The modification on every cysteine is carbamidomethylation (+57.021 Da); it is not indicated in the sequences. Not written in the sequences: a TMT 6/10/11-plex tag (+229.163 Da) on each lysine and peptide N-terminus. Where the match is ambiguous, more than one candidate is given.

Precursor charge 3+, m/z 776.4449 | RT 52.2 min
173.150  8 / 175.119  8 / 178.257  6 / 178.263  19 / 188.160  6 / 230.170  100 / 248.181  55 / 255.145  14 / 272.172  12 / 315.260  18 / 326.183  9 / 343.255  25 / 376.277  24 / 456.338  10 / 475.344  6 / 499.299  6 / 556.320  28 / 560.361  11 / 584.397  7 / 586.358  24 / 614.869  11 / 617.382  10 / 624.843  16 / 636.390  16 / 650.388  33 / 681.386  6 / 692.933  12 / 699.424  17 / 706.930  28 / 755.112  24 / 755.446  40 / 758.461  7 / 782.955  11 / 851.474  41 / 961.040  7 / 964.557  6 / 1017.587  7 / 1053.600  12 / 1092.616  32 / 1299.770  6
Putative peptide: ILQDKDGALPATM(ox)VQPR
P(correct): 99%
Close rivals: -
PTMs: oxidation on M13; Elemental formula: C96[13C]8H177N25[15N]2O30S; Precursor error: +1.9 ppm; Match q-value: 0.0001; Residues whose order the peaks leave open: K5-D6, P10-M13
Ion assignments: 175.119 y1 +R; 272.172 y2 +P; 499.299 y4 +VQ; 343.255 b1 +I; 456.338 b2 +L; 584.397 b3 +Q; 699.424 b4 +D; 586.358 b6²⁺ +KD; 614.869 b7²⁺ +G; 1299.770 b8 +A; 650.388 b8²⁺; 706.930 b9²⁺ +L; 964.557 b14²⁺; 255.145 y2-NH3; 851.474 y8-CH4SO; 1092.616 y11-CH4SO; 315.260 a1; 755.112 parent-CH4SO³⁺; 230.170 cleaved tag; 755.446 parent-CH4SO³⁺ isotope

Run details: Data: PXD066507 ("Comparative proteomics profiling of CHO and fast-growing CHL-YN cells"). Source species: Cricetulus griseus. Conditions of this sample: tmt channels: CHO-K1-IgG cells, CHL-YN-IgG cells, lung tissue (triplicates); fraction: 24. Enzyme used for proteolysis: trypsin. Precursors were fragmented using HCD; instrument: Orbitrap Fusion Lumos.